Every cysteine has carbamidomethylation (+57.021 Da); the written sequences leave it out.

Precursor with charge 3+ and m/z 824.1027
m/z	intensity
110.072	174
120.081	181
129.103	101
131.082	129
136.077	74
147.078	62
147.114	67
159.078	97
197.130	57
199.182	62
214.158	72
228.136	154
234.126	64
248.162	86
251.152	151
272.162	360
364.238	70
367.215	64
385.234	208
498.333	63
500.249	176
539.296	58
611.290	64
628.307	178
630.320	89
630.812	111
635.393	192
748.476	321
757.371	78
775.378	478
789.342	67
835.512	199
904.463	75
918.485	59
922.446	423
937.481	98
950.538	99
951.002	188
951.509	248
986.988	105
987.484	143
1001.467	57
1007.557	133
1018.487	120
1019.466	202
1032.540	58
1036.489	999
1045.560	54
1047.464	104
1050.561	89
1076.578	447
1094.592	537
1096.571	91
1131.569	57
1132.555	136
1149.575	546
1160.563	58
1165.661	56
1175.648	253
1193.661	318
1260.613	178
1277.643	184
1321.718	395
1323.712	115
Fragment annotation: y1 147.114, y2 248.162, y4 500.249, y5 628.307, y6 775.378, y7 922.446, y8 1036.489, y9 1149.575, y10 1277.643, y17++ 986.988, b2 159.078, b3 272.162, b5 498.333, b6 635.393, b7 748.476, b8 835.512, b9 950.538, b10 1007.557, b11 1094.592, b12 1193.661, b13 1321.718, y1-H2O 129.103, y3-H2O 367.215, y6-H2O 757.371, y8-H2O 1018.487, y8-NH3 1019.466, y9-H2O 1131.569, y9-NH3 1132.555, y10-NH3 1260.613, y10-H2O++ 630.320, y10-NH3++ 630.812, b11-H2O 1076.578, b12-H2O 1175.648, a2 131.082, a12 1165.661, int VQ 228.136, int LH 251.152, int ILH 364.238, imm(H) 110.072, imm(F) 120.081, y17++ 13C 987.484
Proposed sequence: SAIILHLSN[+0.9840]GSVQINFFQDHTK, almost certain, 98%
Mods: deamidation on N9; Error: +8.5 ppm; Cleavages seen: 18 of 21; Organism: Homo sapiens; Precursor neutral mass: 2469.286 Da; Order not shown by the fragments: S1-A2, D19-H20

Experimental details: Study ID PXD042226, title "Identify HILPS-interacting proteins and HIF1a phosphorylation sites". Species: Homo sapiens. Cleaved with trypsin. Spectra were acquired by HCD fragmentation; the instrument was Q Exactive.